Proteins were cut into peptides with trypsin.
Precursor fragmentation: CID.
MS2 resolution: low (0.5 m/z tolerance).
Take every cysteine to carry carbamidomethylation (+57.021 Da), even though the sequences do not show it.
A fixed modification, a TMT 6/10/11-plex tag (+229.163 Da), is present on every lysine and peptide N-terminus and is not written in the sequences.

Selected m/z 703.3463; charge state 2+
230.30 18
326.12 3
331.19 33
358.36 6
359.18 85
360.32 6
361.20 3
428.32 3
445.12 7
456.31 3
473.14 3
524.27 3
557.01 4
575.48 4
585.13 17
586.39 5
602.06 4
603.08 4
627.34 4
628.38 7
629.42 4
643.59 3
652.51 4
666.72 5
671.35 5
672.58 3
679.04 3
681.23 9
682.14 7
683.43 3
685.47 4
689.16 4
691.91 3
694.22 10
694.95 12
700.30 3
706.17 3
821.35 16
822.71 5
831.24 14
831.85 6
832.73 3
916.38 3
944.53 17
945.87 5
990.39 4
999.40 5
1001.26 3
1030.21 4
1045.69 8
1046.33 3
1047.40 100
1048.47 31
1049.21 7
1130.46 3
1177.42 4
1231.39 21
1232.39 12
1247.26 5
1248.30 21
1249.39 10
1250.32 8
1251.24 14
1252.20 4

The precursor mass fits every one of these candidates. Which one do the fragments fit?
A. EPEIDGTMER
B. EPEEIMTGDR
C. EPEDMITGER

Candidate C, EPEDMITGER. Matched b and y ions per candidate: 7 for A, 8 for B and 14 for C.

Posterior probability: 99%
Matched peaks: 331.19 (a1), 359.18 (b1), 360.32 (b1 iso1), 428.32 (a2), 445.12 (y4-NH3), 456.31 (b2), 524.27 (y9^2+), 585.13 (b3), 694.22 (prec-H2O^2+), 700.30 (b4), 821.35 (y7), 831.24 (b5), 944.53 (b6), 1047.40 (y9), 1048.47 (y9 iso1), 1231.39 (b9), 1232.39 (b9 iso1)